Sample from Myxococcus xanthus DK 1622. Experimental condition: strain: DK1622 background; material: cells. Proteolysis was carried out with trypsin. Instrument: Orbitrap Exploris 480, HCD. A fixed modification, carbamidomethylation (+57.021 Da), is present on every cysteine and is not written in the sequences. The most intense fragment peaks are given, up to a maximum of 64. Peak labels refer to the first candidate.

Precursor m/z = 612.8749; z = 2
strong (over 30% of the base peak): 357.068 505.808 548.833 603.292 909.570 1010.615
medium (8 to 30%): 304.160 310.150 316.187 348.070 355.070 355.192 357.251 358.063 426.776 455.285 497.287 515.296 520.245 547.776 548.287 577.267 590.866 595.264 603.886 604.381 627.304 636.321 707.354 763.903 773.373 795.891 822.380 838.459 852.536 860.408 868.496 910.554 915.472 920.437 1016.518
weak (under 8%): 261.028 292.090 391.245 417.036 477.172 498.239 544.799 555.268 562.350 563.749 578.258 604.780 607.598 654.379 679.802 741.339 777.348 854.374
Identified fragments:
y3 +PLK: 357.25
y7: 852.54
y7^2: 426.78
y8 +G: 909.57
y8^2: 455.29
y9 +T: 1010.62
y9^2: 505.81
y10^2 +I: 562.35
b3 +TIT: 316.19
b8: 868.50
y9-NH3^2: 497.29
b4-H2O: 355.19
Proposed peptide: TITGPNKRPLK
Confidence: very high, 99%
Other contenders: n/a
Modified residues: none; Molecular formula: C54H97N17O15; Protein: DNA-directed RNA polymerase subunit beta' (rpoC, Q1D7U2); Residues: 316-326; Taxon: Myxococcus xanthus; Order taken from the database: P5-R8, P9-K11